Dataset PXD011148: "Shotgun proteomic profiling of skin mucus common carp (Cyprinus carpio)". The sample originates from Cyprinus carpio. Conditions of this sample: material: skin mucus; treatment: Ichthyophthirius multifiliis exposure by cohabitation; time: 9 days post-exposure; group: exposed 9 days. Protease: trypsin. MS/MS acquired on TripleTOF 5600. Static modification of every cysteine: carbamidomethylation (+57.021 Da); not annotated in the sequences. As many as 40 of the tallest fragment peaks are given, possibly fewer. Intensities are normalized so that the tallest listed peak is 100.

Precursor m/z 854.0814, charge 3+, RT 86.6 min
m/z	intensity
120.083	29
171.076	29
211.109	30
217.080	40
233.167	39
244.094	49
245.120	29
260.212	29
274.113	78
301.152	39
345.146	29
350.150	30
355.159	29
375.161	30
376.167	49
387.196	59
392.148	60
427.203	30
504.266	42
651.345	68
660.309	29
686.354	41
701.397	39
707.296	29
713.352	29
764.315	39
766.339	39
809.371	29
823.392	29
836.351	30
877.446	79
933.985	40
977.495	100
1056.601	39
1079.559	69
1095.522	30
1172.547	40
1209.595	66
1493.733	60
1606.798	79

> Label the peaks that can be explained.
{"504.27": "y4+", "651.35": "y5+", "1095.52": "y9+", "1209.60": "y10+", "1493.73": "y13+", "1606.80": "y14+", "877.45": "y15++", "933.99": "y16++", "977.50": "y17++", "1079.56": "y19++", "217.08": "b2+", "244.09": "internal-GEG", "392.15": "internal-FDE", "120.08": "imm(F)"}

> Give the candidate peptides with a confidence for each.
- TDGEGFSLFLGNLNSNKDFDEIK - secure

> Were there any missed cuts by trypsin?
Yes; the enzyme missed 1, after K17.

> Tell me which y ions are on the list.
y4, y5, y9, y10, y13, y14, y15, y16, y17 and y19.